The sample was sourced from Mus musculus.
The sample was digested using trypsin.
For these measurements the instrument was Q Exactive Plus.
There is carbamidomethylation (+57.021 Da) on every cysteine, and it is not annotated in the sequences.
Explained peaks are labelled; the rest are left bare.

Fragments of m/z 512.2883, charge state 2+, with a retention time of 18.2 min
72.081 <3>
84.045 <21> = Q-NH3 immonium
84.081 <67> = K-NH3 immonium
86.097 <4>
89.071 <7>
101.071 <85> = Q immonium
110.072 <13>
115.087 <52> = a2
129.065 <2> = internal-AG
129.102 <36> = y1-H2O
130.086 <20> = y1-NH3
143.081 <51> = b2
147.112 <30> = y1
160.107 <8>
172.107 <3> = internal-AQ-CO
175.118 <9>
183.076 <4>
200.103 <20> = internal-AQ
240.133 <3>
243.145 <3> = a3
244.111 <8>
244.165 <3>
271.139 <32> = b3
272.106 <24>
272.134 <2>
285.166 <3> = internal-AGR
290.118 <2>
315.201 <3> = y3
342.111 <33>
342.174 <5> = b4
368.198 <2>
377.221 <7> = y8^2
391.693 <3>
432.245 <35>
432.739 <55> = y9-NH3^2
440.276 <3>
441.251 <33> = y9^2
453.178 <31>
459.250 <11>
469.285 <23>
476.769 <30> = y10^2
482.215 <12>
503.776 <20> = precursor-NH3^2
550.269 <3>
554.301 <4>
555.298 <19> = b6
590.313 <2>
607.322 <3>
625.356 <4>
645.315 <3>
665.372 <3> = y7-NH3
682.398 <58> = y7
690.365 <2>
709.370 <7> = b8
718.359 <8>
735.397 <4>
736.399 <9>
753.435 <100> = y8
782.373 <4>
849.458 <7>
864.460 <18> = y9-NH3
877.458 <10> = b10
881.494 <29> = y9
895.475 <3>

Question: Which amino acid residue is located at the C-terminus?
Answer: That is lysine (K).

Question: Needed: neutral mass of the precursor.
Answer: Applying (m/z − 1.00728) × 2 yields 1022.562 Da.

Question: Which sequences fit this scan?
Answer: AAQAGRPGPAK
Confidence: 99%
Other contenders: none

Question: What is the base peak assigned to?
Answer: At m/z 753.435 the ion is y8, which denotes the last 8 residues (AGRPGPAK), charge 1+.

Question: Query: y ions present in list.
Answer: y1, y3, y7, y8, y9 and y10.

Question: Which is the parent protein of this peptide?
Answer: Serine/threonine-protein kinase VRK1 (Vrk1, Q80X41), residues 6 to 16.